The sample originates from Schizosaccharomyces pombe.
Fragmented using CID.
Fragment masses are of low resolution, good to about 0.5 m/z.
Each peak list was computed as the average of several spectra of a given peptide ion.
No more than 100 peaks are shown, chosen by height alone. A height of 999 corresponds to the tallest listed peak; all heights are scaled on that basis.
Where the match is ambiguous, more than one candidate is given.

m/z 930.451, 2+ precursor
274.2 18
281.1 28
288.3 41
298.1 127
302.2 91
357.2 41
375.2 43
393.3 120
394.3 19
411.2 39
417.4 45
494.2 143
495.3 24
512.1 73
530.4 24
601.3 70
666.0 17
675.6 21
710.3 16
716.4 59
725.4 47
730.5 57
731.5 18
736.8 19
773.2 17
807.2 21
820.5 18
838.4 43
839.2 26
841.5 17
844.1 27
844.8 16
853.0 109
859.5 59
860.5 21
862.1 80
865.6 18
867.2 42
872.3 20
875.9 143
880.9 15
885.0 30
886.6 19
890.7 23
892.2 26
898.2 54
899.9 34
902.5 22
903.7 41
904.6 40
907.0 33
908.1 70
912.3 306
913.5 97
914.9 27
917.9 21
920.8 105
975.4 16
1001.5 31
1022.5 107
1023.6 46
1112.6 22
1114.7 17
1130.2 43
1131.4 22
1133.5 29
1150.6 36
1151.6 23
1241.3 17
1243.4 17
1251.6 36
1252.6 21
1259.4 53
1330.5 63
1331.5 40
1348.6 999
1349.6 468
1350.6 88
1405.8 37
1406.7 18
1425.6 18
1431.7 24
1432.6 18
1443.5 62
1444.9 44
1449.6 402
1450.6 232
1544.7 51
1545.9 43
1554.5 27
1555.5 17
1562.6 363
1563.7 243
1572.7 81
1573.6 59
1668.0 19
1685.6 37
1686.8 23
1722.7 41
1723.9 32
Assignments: y2 +LR = 288.3, y4 +IE = 530.4, y5 +A = 601.3, y6 +E = 730.5, y7 +E = 859.5, y8 +Y = 1022.5, y9 +Q = 1150.6, y10 +T = 1251.6, y11 +P = 1348.6, y12 +T = 1449.6, y12^2+ = 725.4, y13 +L = 1562.6, y14 +C(+57.02) = 1722.7, y14^2+ = 862.1, b2 +HC(+57.02) = 298.1, b3 +L = 411.2, b4 +T = 512.1, b7 +PTQ = 838.4, b8 +Y = 1001.5, b10 +EE = 1259.4, b12 +AI = 1443.5, b13 +E = 1572.7, b14 +L = 1685.6, y9-17 = 1133.5, y12-18 = 1431.7, y14-18^2+ = 853.0, b3-18 = 393.3, b4-18 = 494.2, b12-18 = 1425.6, b13-18 = 1554.5, b3-18 isotope = 394.3, b4-18 isotope = 495.3, y6 isotope = 731.5, y7 isotope = 860.5, y8 isotope = 1023.6, y9 isotope = 1151.6, y10 isotope = 1252.6, y11 isotope = 1349.6, y12 isotope = 1450.6, y13 isotope = 1563.7, b13 isotope = 1573.6
Possible identities:
- HC(+57.02)LTPTQYEEAIELR, 99%
Modifications: carbamidomethylation on C2
Formula: C80H126N22O27S
Protein match: Hydroxymethylglutaryl-CoA synthase (hcs1, P54874)
Location: 393-407
Taxon: Schizosaccharomyces pombe